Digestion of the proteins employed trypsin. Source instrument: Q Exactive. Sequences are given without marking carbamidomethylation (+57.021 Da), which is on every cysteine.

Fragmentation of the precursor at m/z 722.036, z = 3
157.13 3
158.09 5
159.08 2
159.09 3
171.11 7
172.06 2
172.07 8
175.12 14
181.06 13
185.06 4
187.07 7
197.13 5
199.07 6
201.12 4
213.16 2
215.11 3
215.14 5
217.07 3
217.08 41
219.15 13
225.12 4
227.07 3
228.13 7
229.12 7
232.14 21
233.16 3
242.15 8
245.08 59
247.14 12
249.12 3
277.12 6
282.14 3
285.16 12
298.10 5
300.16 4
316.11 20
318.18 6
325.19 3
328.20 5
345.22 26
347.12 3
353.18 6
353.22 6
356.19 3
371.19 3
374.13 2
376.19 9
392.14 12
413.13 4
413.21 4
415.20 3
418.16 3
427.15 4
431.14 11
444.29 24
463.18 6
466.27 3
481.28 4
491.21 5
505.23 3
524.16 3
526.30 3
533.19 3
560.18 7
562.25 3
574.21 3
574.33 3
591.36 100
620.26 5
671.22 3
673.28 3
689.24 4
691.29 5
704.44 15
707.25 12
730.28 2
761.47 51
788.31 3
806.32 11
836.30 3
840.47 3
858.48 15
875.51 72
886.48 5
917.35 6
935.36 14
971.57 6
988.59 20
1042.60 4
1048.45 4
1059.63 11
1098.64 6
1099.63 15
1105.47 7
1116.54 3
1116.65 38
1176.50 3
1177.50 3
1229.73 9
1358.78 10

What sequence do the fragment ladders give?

A precursor at m/z 722.036 with charge 3+ means a neutral mass of 2163.086 Da.

y ladder (C-terminus first), start = water + proton (19.018):
y1 175.12: +156.10 = R
y2 232.14: +57.02 = G
y3 345.22: +113.08 = L/I
y4 444.29: +99.07 = V
y5 591.36: +147.07 = F
y6 704.44: +113.08 = L/I
y7 761.47: +57.03 = G
y8 875.51: +114.04 = N
y9 988.59: +113.08 = L/I
y10 1059.63: +71.04 = A
y11 1116.65: +57.02 = G
y12 1229.73: +113.08 = L/I
y13 1358.78: +129.05 = E
What is left from the last y ion to MH+: 805.31 = a gap that this step does not resolve

b ions in order from the N-terminus, measured from a proton (1.007):
b2 245.08: +244.07 = a gap that could be D + E, or M(+15.99) + P
b3 316.11: +71.03 = A
b4 431.14: +115.03 = D
b5 560.18: +129.04 = E
b6 707.25: +147.07 = F
b7 806.32: +99.07 = V
b8 935.36: +129.04 = E
b9 1048.45: +113.09 = L/I
b10 1105.47: +57.02 = G
b11 1176.50: +71.03 = A

That gives <244.07>ADEFVELGALNGLFVLGR; these steps do not settle the rest. I and L are not distinguished.

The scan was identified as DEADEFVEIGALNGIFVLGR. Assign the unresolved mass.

The gap of 244.07 is DE, calculated 244.070.
Peptide mass: 2163.085 Da (calculated).

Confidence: near certain, 99%
Peak annotations:
y5	591.36
y8	875.51
b2	245.08
y7	761.47
a2	217.08
y11	1116.65
y3	345.22
y4	444.29
y2	232.14
y9	988.59
b3	316.11
y8-NH3	858.48
y11-NH3	1099.63
y6	704.44
y1	175.12
b8	935.36
int(FV-CO)	219.15
int(DEF)	392.14
int(FV)	247.14
b6	707.25
int(LNG)	285.16
b7	806.32
y10	1059.63
b4	431.14
y13	1358.78
y12	1229.73
int(EFV)	376.19
int(NG)	172.07
int(IGA)	242.15
int(LN)	228.13
int(IG)	171.11
int(VE)	229.12
b10	1105.47
int(AD)	187.07
b5	560.18
b8-H2O	917.35
int(ADEF)	463.18
int(EF)	277.12
y9-NH3	971.57
int(GIF)	318.18
b3-H2O	298.10
y3-NH3	328.20
y1-NH3	158.09
int(DEFV)	491.21
y10-NH3	1042.60
b6-H2O	689.24
b4-H2O	413.13
int(EIG)	300.16
b9	1048.45
int(VE-CO)	201.12
b7-H2O	788.31
int(GALN)	356.19
y2-NH3	215.11
int(EF-CO)	249.12
int(EIG-H2O)	282.14
int(EFVE)	505.23
b11 13C	1177.50
y5-NH3	574.33
int(EIGA)	371.19
b2-H2O	227.07
b11	1176.50
int(VL)	213.16
int(AD-CO)	159.08
int(DEF-H2O)	374.13